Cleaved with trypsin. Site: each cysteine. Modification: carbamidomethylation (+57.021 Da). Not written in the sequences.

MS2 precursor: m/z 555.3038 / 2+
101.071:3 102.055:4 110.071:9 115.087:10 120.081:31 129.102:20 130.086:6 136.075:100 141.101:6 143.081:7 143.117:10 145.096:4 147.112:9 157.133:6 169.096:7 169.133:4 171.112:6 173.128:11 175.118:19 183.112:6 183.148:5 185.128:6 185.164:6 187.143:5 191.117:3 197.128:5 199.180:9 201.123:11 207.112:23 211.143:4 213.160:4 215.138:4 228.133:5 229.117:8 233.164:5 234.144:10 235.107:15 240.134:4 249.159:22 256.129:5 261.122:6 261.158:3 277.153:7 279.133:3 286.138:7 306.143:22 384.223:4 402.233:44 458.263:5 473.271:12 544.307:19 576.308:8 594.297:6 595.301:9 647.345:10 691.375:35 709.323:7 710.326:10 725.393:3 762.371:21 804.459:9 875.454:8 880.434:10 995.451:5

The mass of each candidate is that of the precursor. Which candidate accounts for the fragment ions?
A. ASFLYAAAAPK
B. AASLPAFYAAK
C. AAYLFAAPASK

C. Matches (b and y ions) = 4 for A, 2 for B and 9 for C.

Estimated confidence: 99%
Interpreted peaks:
115.087,a2
120.081,F immonium
129.102,y1-H2O
130.086,y1-NH3
136.075,Y immonium
141.101,int AP-CO
143.081,b2
147.112,y1
169.096,int AP
207.112,int AY-CO
228.133,y5-H2O 2+
233.164,int LF-CO
234.144,y2
235.107,int AY
240.134,int AAP
249.159,int YL-CO
256.129,int PAS
261.158,int LF
277.153,int YL
306.143,b3
384.223,y4-H2O
402.233,y4
473.271,y5
544.307,y6
691.375,y7
804.459,y8